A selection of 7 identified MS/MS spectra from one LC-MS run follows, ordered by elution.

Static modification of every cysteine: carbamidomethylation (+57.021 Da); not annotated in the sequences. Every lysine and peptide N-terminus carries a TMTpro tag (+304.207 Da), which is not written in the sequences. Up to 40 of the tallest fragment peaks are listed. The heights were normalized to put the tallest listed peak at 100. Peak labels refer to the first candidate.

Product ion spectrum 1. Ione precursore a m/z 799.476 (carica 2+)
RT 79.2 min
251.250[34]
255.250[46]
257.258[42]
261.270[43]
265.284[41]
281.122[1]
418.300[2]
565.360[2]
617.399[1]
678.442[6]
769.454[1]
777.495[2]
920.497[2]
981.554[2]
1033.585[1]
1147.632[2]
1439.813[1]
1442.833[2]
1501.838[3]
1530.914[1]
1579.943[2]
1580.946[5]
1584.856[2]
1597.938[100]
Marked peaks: 565.360: y2, 678.442: y3, 981.554: y6, 418.300: b1, 617.399: b3, 920.497: b6, 1033.585: b7, 1147.632: b8, 1597.938: parent
Shortlist:
1. LAQTSDINK - 0.90
Backbone bonds with an ion: 5 of 8 | Order taken from the database: A2-Q3, T4-D6

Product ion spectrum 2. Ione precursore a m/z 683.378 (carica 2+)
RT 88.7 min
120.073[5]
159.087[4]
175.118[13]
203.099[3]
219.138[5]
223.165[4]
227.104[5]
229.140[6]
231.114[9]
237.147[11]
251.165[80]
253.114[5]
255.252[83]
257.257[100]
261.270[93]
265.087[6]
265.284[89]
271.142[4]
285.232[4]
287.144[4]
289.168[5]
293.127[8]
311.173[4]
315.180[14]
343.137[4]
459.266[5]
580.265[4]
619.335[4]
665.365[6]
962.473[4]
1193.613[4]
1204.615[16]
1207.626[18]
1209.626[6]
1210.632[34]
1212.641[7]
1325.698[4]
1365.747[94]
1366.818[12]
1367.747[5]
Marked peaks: 175.118: y1, 459.266: y4, 962.473: y8, 665.365: b3, 1365.747: parent
Shortlist:
1. VTCLENGLR - 0.90
Backbone bonds with an ion: 4 of 8 | Species: Cricetulus griseus | Order taken from the database: T2-C3, L4-E5, N6-L8

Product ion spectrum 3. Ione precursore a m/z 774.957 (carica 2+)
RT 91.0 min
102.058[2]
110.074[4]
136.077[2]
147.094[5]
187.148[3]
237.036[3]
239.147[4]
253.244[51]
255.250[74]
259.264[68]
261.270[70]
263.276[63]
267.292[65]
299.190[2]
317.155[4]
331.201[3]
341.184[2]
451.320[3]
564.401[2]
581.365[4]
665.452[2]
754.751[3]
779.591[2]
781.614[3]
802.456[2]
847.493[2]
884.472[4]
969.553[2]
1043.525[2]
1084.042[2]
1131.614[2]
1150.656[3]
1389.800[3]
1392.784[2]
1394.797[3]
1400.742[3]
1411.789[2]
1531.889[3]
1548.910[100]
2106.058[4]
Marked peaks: 451.320: y1, 564.401: y2, 665.452: y3, 1131.614: y7, 581.365: b2, 884.472: b5, 1548.910: parent, 136.077: Y immonium
Shortlist:
1. IYTSDTIK - 0.90
Backbone bonds with an ion: 5 of 7 | Order taken from the database: T3-D5

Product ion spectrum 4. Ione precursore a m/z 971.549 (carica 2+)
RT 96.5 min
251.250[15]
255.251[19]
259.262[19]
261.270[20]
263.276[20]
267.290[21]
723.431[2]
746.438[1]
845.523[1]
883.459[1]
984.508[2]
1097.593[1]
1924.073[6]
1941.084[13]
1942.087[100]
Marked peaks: 723.431: y4, 883.459: y5, 984.508: y6, 1097.593: y7, 746.438: b4, 1942.087: parent
Shortlist:
1. QVDVVITCTGNK - 0.90
Backbone bonds with an ion: 5 of 11 | Order taken from the database: Q1-V4, T9-K12

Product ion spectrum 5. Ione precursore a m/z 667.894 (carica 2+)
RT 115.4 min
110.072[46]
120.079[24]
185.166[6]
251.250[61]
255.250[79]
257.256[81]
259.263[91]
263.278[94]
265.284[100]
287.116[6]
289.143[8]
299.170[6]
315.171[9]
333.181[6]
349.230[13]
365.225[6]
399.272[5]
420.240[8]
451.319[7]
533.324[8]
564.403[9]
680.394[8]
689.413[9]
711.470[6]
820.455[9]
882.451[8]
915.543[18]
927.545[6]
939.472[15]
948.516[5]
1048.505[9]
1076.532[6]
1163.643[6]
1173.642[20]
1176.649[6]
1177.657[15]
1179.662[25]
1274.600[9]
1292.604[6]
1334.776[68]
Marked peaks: 915.543: y8, 420.240: b1, 689.413: b4, 820.455: b5, 948.516: b6, 315.171: y5-NH3++, 1334.776: parent
Shortlist:
1. DVLGMQVLR - 0.90
Backbone bonds with an ion: 4 of 8 | Species: Cricetulus griseus | Order taken from the database: V2-G4, V7-R9
Probably co-isolated: DLFSDGHSEFLK, charge 3, m/z 668.36; its peaks: 451.319: y1, 533.324: b2, 564.403: y2, 680.394: b3, 711.470: y3, 882.451: b5, 927.545: y5, 939.472: b6, 1076.532: b7, 1292.604: b9

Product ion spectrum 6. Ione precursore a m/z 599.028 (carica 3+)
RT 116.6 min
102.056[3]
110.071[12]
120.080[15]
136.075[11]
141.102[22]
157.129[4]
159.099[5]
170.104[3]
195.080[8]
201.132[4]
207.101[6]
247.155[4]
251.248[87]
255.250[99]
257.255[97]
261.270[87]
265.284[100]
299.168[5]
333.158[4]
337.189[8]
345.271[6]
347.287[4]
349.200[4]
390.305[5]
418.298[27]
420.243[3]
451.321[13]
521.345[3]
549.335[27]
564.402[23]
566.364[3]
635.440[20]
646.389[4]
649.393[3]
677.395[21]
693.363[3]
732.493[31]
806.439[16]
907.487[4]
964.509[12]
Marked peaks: 451.321: y1, 564.402: y2, 635.440: y3, 732.493: y4, 418.298: b1, 549.335: b2, 677.395: b3, 806.439: b4, 907.487: b5, 964.509: b6, 390.305: a1, 521.345: a2, 102.056: E immonium
Shortlist:
1. IMQETGVPALK - 0.99
Backbone bonds with an ion: 10 of 10 | Order taken from the database: none

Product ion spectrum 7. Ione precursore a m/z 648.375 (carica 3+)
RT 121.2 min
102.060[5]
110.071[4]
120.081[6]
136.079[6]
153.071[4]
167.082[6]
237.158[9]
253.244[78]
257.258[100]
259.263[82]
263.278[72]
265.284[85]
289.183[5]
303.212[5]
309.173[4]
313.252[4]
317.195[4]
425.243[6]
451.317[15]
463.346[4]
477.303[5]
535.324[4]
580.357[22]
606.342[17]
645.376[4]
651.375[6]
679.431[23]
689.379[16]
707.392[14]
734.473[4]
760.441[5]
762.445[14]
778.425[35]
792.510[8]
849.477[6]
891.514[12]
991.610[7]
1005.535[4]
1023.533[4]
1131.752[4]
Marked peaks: 451.317: y1, 679.431: y3, 792.510: y4, 535.324: b2, 762.445: b4, 849.477: b5, 1023.533: b7, 1005.535: b7-H2O
Shortlist:
1. MVNISSSQILDK - 0.90
Backbone bonds with an ion: 7 of 11 | Order taken from the database: M1-V2, N3-I4, L10-D11

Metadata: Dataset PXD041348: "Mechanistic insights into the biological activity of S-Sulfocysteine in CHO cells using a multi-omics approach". The sample under study is from Cricetulus griseus. The study examines how S-sulfocysteine, a cysteine derivative used in feeds, is taken up and metabolized by antibody-producing CHO-K1 GS cells during a fed-batch process. Cells fed cysteine or S-sulfocysteine were sampled over culture days for metabolomics and TMT-based proteomics. These runs are high-pH fractions of one TMT-multiplexed day-10 proteome sample. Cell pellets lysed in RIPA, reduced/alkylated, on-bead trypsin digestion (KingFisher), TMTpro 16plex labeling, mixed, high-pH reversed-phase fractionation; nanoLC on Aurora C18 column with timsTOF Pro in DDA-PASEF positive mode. Conditions of this sample: run type: fraction series; strain: CHO-K1 GS; material: cells; extract: tryptic peptides, high pH reversed-phase fraction; fraction: fraction 3. Digest: trypsin. The measurements were made on timsTOF Pro.